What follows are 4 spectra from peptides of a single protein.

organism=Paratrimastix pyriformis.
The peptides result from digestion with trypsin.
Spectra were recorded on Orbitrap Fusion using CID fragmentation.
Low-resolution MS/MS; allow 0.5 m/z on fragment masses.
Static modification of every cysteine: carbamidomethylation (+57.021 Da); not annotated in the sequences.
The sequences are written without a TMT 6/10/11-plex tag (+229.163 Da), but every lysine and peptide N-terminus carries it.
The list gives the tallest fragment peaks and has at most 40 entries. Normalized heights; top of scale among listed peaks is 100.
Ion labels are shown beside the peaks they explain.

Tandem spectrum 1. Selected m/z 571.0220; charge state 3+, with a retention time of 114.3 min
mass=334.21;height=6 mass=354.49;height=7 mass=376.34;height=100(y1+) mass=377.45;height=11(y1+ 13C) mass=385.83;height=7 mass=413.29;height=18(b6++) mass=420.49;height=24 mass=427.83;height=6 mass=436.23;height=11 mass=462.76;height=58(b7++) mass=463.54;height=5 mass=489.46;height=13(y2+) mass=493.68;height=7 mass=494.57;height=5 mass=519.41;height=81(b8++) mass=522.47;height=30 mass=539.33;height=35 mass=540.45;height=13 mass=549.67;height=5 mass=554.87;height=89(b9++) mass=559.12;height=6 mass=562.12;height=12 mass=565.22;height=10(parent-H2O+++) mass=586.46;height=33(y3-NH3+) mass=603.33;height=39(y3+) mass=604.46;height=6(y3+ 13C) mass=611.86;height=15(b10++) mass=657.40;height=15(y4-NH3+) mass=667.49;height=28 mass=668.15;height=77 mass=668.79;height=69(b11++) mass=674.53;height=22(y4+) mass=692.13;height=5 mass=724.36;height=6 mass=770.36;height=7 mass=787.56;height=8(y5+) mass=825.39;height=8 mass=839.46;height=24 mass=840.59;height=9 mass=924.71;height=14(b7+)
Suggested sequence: IPGQEAVIANLK (0.99)

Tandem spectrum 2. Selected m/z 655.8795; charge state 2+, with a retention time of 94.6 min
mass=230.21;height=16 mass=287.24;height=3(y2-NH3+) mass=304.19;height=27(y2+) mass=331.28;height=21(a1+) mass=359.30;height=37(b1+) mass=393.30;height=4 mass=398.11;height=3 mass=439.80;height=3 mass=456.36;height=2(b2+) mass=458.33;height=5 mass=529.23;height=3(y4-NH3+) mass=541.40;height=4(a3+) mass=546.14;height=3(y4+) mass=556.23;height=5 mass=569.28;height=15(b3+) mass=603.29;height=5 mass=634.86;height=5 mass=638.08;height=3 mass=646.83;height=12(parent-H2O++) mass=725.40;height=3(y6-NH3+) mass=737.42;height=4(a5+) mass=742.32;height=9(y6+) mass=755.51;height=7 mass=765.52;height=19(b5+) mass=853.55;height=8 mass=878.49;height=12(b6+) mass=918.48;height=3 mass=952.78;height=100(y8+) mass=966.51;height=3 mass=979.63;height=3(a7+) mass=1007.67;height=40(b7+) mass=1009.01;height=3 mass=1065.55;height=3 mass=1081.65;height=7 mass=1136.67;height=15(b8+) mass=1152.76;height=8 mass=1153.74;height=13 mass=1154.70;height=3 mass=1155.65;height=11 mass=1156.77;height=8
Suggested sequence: EPLPVLEER (0.99)

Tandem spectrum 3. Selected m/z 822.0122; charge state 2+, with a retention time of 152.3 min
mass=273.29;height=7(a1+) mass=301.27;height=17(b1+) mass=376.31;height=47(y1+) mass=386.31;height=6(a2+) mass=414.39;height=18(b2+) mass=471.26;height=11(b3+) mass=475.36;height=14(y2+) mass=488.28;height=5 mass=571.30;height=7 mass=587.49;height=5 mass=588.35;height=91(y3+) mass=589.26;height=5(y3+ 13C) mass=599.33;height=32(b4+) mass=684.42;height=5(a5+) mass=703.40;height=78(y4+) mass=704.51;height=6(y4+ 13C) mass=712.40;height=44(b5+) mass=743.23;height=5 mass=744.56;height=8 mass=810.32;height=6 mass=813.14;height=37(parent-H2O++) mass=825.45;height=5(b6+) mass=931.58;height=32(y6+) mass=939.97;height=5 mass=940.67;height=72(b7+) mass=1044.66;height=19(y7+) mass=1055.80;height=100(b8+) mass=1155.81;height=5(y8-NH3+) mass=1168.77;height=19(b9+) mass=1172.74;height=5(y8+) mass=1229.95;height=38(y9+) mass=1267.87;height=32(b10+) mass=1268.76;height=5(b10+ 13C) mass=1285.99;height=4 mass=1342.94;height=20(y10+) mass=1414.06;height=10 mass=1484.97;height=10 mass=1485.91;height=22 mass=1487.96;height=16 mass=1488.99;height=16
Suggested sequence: ALGQLLDDLVK (0.99)

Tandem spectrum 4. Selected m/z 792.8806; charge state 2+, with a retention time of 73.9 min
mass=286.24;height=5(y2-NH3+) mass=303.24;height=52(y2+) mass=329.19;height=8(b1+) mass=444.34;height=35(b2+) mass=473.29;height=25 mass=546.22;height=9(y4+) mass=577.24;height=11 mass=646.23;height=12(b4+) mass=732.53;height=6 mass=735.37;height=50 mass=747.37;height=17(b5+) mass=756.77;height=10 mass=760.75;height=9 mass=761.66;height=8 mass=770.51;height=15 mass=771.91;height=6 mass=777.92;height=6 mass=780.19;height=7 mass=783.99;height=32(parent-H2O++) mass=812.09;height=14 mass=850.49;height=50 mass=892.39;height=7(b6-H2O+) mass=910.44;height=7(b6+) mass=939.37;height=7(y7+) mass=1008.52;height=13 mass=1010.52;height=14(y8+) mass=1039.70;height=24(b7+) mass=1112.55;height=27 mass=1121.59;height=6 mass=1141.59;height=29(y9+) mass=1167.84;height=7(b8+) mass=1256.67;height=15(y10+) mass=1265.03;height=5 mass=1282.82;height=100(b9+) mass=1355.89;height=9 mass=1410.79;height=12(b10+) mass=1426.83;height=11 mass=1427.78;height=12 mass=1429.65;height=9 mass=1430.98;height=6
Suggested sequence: VDMATYEQDQR (0.99)

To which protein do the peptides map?
Rho GTPase-activating protein 17 (PAPYR_1046, A0ABQ8UU91).